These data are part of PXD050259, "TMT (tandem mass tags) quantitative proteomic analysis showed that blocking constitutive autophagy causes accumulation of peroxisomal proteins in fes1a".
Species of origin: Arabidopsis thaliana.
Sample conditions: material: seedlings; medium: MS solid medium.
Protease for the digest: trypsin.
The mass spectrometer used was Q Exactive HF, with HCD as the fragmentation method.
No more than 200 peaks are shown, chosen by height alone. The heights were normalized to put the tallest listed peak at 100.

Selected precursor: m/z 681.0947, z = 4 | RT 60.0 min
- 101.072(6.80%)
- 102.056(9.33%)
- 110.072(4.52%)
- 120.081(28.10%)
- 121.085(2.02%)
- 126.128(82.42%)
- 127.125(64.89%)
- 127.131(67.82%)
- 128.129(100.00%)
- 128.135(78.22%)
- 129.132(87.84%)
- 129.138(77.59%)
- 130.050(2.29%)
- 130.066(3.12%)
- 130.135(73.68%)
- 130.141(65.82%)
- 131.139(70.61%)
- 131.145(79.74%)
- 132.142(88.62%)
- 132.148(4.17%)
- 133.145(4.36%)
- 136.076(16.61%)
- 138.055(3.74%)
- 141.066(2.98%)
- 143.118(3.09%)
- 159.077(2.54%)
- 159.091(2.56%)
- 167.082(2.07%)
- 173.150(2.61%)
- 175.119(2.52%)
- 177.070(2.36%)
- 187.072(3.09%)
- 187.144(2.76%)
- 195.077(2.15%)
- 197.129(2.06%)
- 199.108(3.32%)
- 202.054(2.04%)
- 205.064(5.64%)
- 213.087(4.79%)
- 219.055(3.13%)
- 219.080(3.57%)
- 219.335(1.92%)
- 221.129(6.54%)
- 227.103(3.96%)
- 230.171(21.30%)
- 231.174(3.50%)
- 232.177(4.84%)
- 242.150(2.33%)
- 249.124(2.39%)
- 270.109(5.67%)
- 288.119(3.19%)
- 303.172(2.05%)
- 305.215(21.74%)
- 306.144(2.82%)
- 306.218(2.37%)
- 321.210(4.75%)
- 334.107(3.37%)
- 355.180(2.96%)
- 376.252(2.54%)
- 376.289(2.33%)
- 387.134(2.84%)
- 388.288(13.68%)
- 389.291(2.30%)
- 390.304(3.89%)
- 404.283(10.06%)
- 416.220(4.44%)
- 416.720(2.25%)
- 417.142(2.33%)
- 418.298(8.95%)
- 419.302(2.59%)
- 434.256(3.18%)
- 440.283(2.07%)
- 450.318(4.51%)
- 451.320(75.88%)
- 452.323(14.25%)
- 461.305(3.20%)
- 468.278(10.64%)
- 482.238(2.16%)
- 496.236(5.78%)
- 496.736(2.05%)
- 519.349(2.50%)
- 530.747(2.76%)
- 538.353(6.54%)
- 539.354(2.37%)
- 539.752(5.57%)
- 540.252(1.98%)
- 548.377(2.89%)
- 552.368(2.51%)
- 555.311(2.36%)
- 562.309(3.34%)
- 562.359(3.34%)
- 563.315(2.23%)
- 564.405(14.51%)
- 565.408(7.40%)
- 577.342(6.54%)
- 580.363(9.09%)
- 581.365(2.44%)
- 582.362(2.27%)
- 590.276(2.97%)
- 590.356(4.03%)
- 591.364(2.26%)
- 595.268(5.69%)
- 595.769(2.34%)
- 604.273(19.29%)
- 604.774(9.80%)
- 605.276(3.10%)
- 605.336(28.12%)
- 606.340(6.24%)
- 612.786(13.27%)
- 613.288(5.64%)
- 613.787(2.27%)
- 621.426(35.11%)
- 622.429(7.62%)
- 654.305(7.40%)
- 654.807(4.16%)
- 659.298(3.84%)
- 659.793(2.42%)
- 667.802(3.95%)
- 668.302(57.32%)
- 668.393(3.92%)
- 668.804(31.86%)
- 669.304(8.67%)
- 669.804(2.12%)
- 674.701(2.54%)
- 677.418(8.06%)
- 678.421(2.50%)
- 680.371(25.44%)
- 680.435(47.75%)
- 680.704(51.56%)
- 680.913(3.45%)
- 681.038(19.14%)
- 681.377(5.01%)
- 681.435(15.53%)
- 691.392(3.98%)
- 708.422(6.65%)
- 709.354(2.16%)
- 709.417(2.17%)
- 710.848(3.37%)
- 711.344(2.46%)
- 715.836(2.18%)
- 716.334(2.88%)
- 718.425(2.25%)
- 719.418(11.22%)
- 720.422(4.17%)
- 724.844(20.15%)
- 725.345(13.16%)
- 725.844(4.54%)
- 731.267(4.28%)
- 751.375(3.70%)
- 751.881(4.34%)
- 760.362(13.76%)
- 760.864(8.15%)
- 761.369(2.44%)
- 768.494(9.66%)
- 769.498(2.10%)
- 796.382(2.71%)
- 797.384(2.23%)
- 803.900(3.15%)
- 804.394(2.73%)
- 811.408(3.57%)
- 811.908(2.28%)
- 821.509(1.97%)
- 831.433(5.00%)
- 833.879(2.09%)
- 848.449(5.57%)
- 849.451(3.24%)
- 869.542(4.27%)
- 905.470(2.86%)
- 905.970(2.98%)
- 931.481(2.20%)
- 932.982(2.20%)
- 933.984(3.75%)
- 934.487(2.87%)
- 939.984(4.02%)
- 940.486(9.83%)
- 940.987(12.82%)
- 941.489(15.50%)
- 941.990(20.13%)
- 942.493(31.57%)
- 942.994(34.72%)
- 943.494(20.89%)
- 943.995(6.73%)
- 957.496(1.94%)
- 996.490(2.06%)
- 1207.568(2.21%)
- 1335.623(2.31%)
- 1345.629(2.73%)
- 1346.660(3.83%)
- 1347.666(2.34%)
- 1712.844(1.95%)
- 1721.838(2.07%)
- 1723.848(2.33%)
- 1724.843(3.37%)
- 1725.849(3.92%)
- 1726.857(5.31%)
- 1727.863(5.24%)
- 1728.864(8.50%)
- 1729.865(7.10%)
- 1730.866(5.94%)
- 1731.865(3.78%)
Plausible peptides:
- [+304.2071]-YHPEC[+57.0215]SEQLAM[+15.9949]GETFGIK[+304.2071], near certain
Mods: a TMTpro tag on the N-terminus, carbamidomethylation on C5, oxidation on M11 and a TMTpro tag on K18; Molecular formula: C107[13C]14H187N25[15N]4O37S2; Calculated mass: 2720.3435 Da; Intensity explained: 68%; Bonds covered: 15 of 17
Ion assignments: 451.320 y1 +K[+304.2071], 564.405 y2 +I, 621.426 y3 +G, 768.494 y4 +F, 869.542 y5 +T, 468.278 b1 +[+304.2071]-Y, 605.336 b2 +H, 303.172 b2^2, 831.433 b4 +PE, 416.220 b4^2, 496.236 b5^2 +C[+57.0215], 539.752 b6^2 +S, 604.273 b7^2 +E, 668.302 b8^2 +Q, 724.844 b9^2 +L, 760.362 b10^2 +A, 833.879 b11^2 +M[+15.9949], 530.747 b6-18^2, 595.268 b7-18^2, 659.298 b8-18^2, 715.836 b9-18^2, 716.334 b9-17^2, 440.283 a1, 577.342 a2, 159.077 int GE-28, 177.070 int M[+15.9949]G-28, 187.072 int GE, 199.108 int PE-28, 205.064 int M[+15.9949]G, 219.080 int AM[+15.9949], 221.129 int TF-28, 227.103 int PE, 242.150 int QL, 249.124 int TF, 270.109 int GET-18, 288.119 int GET, 306.144 int TFG, 334.107 int M[+15.9949]GE, 387.134 int PEC[+57.0215], 731.267 int PEC[+57.0215]SEQ, 101.072 immonium Q, 102.056 immonium E, 110.072 immonium H, 120.081 immonium F, 136.076 immonium Y, 305.215 whole tag, 126.128 tag reporter, 127.125 tag reporter, 127.131 tag reporter, 128.129 tag reporter, 128.135 tag reporter, 129.132 tag reporter, 129.138 tag reporter, 130.135 tag reporter, 130.141 tag reporter, 131.139 tag reporter, 131.145 tag reporter, 132.142 tag reporter, 132.148 tag reporter, 133.145 tag reporter, 121.085 immonium F iso1, 306.218 whole tag iso1, 416.720 b4^2 iso1, 452.323 y1 iso1, 496.736 b5^2 iso1, 540.252 b6^2 iso1, 565.408 y2 iso1, 595.769 b7-18^2 iso1, 604.774 b7^2 iso1, 605.276 b7^2 iso2, 606.340 b2 iso1, 622.429 y3 iso1, 668.804 b8^2 iso1, 669.304 b8^2 iso2, 669.804 b8^2 iso3, 725.345 b9^2 iso1, 725.844 b9^2 iso2, 760.864 b10^2 iso1, 761.369 b10^2 iso2, 769.498 y4 iso1